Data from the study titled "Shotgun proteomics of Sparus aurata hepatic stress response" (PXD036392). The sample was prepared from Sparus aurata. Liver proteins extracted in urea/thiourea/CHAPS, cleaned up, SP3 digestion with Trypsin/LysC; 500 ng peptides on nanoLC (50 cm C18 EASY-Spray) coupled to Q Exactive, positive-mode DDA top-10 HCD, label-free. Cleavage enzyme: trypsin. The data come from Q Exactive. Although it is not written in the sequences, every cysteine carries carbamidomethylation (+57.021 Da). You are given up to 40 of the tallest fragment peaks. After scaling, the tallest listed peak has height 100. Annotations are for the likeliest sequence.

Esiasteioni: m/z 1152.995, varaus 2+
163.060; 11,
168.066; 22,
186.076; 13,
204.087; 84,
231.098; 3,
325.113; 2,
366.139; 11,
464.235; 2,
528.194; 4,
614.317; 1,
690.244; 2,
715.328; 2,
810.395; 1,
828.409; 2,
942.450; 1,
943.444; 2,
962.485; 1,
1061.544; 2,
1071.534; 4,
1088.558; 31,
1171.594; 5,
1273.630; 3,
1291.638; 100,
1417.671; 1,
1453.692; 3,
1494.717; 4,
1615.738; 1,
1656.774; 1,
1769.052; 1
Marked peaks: ox HexNAc-2H2O (168.066), ox HexNAc-H2O (186.076), ox HexNAc (204.087), b2 (231.098), ox HexHexNAc (366.139), ox Hex2HexNAc (528.194), y5-NH3 (614.317), b6 (715.328), b7-H2O (810.395), b7 (828.409), b8 (942.450), Y0 (1088.558), Y1 (1291.638), Y2 (1494.717), Y3 (1656.774)
Ranking:
  TEVQQELN(+1216.42)K (0.90)
Molecular formula: C91H153N15O53; Species: Sparus aurata; Order not fixed by the main ion series: T1-E2, V3-E6